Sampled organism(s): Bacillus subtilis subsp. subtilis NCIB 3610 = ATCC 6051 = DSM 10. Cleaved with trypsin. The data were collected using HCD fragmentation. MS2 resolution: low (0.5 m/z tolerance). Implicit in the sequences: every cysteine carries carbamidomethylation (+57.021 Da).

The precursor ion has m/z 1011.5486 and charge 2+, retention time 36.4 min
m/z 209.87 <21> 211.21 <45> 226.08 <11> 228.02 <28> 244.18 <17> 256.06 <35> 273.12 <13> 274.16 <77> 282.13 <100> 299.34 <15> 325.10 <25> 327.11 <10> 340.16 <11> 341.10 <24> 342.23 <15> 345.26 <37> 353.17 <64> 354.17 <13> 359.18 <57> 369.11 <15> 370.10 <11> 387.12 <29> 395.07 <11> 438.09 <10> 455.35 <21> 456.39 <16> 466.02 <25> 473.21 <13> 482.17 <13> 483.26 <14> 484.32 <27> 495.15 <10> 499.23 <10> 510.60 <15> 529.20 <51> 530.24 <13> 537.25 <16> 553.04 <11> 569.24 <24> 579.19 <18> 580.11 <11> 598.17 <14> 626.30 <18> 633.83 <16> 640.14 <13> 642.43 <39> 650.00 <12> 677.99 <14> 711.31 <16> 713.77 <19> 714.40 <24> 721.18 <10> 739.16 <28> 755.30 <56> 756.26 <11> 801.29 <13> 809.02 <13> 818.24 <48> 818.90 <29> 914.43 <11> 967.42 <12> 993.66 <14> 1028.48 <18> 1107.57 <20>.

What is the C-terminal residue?
Lysine, i.e. K.

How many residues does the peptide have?
Number of residues: 21.

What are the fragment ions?
- 345.26: y3 +PTK
- 529.20: y5 +PS
- 714.40: y7 +GK
- 801.29: y8 +S
- 914.43: y9 +L
- 1028.48: y10 +N
- 642.43: y13^2 +PSA
- 677.99: y14^2 +A
- 274.16: b3 +ESG
- 387.12: b4 +L
- 484.32: b5 +P
- 256.06: b3-18
- 369.11: b4-18
- 579.19: b6-18
- 359.18: a4
- 569.24: a6
- 711.31: a8
- 818.24: y17^2 or b9-18
- 530.24: y5 M+1

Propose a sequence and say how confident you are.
{"ESGLPIAAPSANLSGKPSPTK": "99%"}

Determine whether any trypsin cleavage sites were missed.
Missed sites: 0.

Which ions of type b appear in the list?
b3, b4 and b5.

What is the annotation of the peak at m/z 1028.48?
The peak at m/z 1028.48 is the ion y10, which here means the last 10 residues (NLSGKPSPTK), charge 1+.

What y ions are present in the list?
y3, y5, y7, y8, y9, y10, y13 and y14.